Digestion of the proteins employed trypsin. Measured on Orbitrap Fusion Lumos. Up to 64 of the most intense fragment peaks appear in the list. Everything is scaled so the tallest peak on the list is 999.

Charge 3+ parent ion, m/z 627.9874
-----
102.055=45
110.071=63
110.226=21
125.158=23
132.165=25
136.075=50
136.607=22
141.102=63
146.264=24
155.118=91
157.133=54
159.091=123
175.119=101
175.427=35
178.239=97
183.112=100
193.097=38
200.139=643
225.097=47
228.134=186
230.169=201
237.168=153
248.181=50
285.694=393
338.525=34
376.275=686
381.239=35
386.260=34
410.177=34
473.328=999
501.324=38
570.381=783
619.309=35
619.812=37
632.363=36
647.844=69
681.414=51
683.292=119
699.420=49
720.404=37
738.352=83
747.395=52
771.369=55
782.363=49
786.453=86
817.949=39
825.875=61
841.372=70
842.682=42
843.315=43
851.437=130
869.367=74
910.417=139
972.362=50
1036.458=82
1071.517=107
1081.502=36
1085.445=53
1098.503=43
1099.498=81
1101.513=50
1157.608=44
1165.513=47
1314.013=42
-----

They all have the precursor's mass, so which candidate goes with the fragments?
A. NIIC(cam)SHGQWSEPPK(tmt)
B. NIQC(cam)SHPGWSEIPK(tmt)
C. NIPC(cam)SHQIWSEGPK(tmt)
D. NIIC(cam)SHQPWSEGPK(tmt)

A, that is, NIIC(cam)SHGQWSEPPK(tmt).

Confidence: 99%
Ions assigned: 376.275 is y1 | 473.328 is y2 | 237.168 is y2^2 | 570.381 is y3 | 285.694 is y3^2 | 699.420 is y4 | 786.453 is y5 | 1157.608 is y8 | 647.844 is y9^2 | 771.369 is y11^2 | 228.134 is b2 | 782.363 is b7 | 910.417 is b8 | 681.414 is y4-H2O | 1165.513 is b10-H2O | 200.139 is a2 | 225.097 is int(SH) | 410.177 is int(SHGQ) | 102.055 is E immonium | 110.071 is H immonium | 159.091 is W immonium | 230.169 is cleaved tag